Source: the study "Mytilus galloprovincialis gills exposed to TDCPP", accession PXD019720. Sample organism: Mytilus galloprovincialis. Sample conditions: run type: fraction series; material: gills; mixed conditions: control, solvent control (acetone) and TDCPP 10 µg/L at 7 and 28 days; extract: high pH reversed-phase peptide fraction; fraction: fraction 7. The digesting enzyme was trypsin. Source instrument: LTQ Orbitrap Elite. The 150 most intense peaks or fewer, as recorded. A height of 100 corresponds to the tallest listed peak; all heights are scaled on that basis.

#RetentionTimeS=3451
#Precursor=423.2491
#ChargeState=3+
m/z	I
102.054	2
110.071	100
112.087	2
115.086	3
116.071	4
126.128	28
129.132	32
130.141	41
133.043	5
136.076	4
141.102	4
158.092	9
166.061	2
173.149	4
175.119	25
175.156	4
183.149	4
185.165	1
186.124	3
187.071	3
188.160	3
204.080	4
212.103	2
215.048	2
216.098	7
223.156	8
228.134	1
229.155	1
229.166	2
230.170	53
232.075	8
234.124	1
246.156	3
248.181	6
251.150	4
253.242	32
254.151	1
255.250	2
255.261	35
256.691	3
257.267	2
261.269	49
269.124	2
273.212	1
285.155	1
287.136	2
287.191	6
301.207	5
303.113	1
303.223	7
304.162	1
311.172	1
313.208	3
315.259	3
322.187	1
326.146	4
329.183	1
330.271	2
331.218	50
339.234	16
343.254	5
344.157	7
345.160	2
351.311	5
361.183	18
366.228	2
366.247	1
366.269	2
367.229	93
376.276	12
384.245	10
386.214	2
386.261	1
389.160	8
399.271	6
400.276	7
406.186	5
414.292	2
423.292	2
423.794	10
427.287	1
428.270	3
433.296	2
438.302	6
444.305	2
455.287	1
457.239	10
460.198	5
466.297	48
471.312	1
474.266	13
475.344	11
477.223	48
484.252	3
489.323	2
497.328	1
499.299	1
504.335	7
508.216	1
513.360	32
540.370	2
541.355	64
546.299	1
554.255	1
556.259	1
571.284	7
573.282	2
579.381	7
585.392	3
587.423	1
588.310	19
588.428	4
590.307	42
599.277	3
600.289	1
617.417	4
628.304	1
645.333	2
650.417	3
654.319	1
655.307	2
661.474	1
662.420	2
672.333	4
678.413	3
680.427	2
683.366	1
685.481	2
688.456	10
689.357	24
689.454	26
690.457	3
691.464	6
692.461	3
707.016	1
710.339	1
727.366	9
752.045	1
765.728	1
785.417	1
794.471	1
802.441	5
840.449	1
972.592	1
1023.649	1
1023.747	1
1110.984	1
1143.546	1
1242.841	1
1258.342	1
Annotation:
| m/z | ion |
|---|---|
| 175.119 | y1 +R |
| 304.162 | y2 +E |
| 361.183 | y3 +G |
| 474.266 | y4 +L |
| 588.310 | y5 +N |
| 689.357 | y6 +T |
| 802.441 | y7 +L |
| 367.229 | b1 +(+229.16)-H |
| 466.297 | b2 +V |
| 579.381 | b3 +L |
| 680.427 | b4 +T |
| 794.471 | b5 +N |
| 158.092 | y1-17 |
| 287.136 | y2-17 |
| 344.157 | y3-17 |
| 457.239 | y4-17 |
| 571.284 | y5-17 |
| 672.333 | y6-17 |
| 785.417 | y7-17 |
| 662.420 | b4-18 |
| 339.234 | a1 |
| 438.302 | a2 |
| 285.155 | internal-NLG |
| 311.172 | internal-LTN-18 |
| 329.183 | internal-LTN |
| 102.054 | imm(E) |
| 110.071 | imm(H) |
| 112.087 | imm(R-17) |
| 230.170 | intact tag |
| 126.128 | reporter ion |
| 129.132 | reporter ion |
| 130.141 | reporter ion |
| 345.160 | y3-17+i |
Interpretation: (+229.16)-HVLTNLGER
Conf.: 0.99
Formula: C52[13C]4H95N16[15N]O16 | Calculated monoisotopic mass: 1266.7247 Da | Error: +0.6 ppm | Observed mass: 1266.725 Da